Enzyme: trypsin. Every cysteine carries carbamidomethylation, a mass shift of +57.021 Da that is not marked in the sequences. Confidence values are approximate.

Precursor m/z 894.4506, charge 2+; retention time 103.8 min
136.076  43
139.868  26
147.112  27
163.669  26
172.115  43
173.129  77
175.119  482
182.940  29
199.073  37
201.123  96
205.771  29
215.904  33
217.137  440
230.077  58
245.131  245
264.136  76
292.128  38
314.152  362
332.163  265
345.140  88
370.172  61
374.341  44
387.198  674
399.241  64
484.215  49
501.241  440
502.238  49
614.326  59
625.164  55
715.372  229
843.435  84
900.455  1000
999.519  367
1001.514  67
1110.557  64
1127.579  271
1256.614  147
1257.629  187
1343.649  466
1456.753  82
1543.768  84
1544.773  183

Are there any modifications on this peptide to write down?
No.

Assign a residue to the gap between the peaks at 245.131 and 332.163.
The spacing of 87.032 matches serine (S), whose residue mass is 87.032.

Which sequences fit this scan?
MLSLSEQVGQTLNPDR (prob. 0.99)

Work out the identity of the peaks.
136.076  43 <unassigned>
139.868  26 <unassigned>
147.112  27 <unassigned>
163.669  26 <unassigned>
172.115  43 <unassigned>
173.129  77 <int LS-28>
175.119  482 <y1>
182.940  29 <unassigned>
199.073  37 <unassigned>
201.123  96 <int LS>
205.771  29 <unassigned>
215.904  33 <unassigned>
217.137  440 <a2>
230.077  58 <unassigned>
245.131  245 <b2>
264.136  76 <unassigned>
292.128  38 <unassigned>
314.152  362 <b3-18>
332.163  265 <b3>
345.140  88 <int SEQ>
370.172  61 <y3-17>
374.341  44 <unassigned>
387.198  674 <y3>
399.241  64 <unassigned>
484.215  49 <y4-17>
501.241  440 <y4>
502.238  49 <unassigned>
614.326  59 <y5>
625.164  55 <unassigned>
715.372  229 <y6>
843.435  84 <y7>
900.455  1000 <y8>
999.519  367 <y9>
1001.514  67 <unassigned>
1110.557  64 <y10-17>
1127.579  271 <y10>
1256.614  147 <y11>
1257.629  187 <unassigned>
1343.649  466 <y12>
1456.753  82 <unassigned>
1543.768  84 <y14>
1544.773  183 <unassigned>

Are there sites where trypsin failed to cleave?
None.

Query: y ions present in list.
y1, y3, y4, y5, y6, y7, y8, y9, y10, y11, y12 and y14.

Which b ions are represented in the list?
b2 and b3.

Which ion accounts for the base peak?
The identity of the m/z 900.455 peak is y8: the last 8 residues (GQTLNPDR), charge 1+.